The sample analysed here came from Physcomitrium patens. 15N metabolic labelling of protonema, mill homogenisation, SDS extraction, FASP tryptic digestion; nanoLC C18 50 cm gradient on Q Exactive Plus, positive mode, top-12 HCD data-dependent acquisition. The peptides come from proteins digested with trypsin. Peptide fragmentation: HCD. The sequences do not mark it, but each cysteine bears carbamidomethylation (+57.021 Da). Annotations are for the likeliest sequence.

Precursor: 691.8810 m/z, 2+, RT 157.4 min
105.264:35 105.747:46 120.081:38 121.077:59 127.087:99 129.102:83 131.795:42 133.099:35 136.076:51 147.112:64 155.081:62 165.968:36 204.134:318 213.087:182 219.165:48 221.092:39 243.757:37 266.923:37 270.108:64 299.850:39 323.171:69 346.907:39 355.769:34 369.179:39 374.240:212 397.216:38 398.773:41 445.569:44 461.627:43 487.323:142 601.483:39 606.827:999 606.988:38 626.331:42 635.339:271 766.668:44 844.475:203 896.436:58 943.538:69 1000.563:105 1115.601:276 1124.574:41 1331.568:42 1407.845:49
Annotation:
147.112: y1 +K
204.134: y2 +G
374.240: y4 +GL
487.323: y5 +L
844.475: y8 +EEV
943.538: y9 +V
1000.563: y10 +G
1115.601: y11 +N(+0.98)
606.827: y12^2 +P
635.339: y13^2 +G
896.436: b9
129.102: y1-H2O
626.331: y13-H2O^2
127.087: int. GP-CO
155.081: int. GP
213.087: int. PN(+0.98)
270.108: int. GPN(+0.98)
369.179: int. PN(+0.98)GV
Proposed sequence: LGPN(+0.98)GVEEVLGLGK (99%)
Molecular formula: C61H103N15O21; Theoretical neutral mass: 1381.7453 Da; Mass error: +1.6 ppm; Explained intensity: 75%; Bonds covered: 10 of 13; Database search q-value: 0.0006; Protein match: Malate dehydrogenase (LOC112290003, A0A2K1JPZ2); Species: Physcomitrium patens